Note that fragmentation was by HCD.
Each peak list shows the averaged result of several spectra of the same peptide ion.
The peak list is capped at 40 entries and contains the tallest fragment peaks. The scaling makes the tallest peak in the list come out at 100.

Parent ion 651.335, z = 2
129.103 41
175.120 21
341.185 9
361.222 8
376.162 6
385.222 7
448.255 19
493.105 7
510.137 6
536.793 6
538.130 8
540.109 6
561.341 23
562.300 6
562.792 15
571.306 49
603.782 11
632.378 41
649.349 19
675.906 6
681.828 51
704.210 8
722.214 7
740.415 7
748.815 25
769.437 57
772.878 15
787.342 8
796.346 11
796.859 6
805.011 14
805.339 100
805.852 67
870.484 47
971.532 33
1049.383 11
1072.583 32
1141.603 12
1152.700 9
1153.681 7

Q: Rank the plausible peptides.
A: IC(+57.02)GTTHALSSVR (almost certain, 98%)

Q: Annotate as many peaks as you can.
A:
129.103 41 ?
175.120 21 y1
341.185 9 ?
361.222 8 y3
376.162 6 ?
385.222 7 y7 2+
448.255 19 y4
493.105 7 ?
510.137 6 ?
536.793 6 ?
538.130 8 ?
540.109 6 ?
561.341 23 y5
562.300 6 ?
562.792 15 ?
571.306 49 ?
603.782 11 ?
632.378 41 y6
649.349 19 ?
675.906 6 ?
681.828 51 ?
704.210 8 ?
722.214 7 ?
740.415 7 ?
748.815 25 ?
769.437 57 y7
772.878 15 ?
787.342 8 ?
796.346 11 ?
796.859 6 ?
805.011 14 ?
805.339 100 ?
805.852 67 ?
870.484 47 y8
971.532 33 y9
1049.383 11 ?
1072.583 32 ?
1141.603 12 ?
1152.700 9 ?
1153.681 7 ?

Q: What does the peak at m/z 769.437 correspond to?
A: The peak at m/z 769.437 belongs to y7, i.e. the last 7 residues (HALSSVR), charge 1+.

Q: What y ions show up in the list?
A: y1, y3, y4, y5, y6, y7, y8 and y9.